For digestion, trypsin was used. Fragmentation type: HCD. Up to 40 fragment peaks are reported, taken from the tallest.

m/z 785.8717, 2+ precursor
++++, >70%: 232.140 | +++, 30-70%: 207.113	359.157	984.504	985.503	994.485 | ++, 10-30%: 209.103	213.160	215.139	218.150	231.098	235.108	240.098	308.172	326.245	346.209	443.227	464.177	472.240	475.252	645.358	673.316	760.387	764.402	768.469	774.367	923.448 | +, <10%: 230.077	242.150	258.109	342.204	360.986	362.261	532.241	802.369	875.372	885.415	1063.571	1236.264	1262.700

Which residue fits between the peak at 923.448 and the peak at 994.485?
Gap 71.037: alanine (A), residue mass 71.037.

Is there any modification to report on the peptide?
Yes. The peptide carries the following: deamidation on N8.

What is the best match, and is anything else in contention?
1) SFNDLAYN(+0.98)GLEQAK, probability 0.99

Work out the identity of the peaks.
a2 at 207.11, y2 at 218.15, b2 at 235.11, y3 at 346.21, b4 at 464.18, y4 at 475.25, y6 at 645.36, y7 at 760.39, y8 at 923.45, y9 at 994.49